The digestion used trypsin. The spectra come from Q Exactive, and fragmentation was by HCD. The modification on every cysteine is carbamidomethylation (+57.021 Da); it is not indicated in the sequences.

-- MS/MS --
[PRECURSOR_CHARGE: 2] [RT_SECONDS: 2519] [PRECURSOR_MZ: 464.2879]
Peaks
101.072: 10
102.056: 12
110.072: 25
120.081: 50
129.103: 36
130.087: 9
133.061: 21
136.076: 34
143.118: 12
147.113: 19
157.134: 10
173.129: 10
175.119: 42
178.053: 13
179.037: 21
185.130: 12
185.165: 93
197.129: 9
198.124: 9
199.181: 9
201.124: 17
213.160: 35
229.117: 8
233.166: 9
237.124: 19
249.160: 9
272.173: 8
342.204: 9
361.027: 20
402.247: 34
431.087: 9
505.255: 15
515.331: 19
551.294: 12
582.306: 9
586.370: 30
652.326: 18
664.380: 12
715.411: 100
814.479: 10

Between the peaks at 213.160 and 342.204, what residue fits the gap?
Difference 129.044, in line with glutamate (E) (residue mass 129.043).

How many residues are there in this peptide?
9 amino acid residues.

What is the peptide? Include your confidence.
* LVEALGAVR, firm, 99%

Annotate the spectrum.
| m/z | ion |
|---|---|
| 175.119 | y1 |
| 402.247 | y4 |
| 515.331 | y5 |
| 586.370 | y6 |
| 715.411 | y7 |
| 814.479 | y8 |
| 213.160 | b2 |
| 342.204 | b3 |
| 185.165 | a2 |
| 157.134 | int. AL-CO |
| 185.130 | int. AL |
| 201.124 | int. VE-CO |
| 229.117 | int. VE |
| 102.056 | imm. E |

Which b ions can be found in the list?
b2 and b3.

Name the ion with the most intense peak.
m/z 715.411: y7, the last 7 residues (EALGAVR), charge 1+.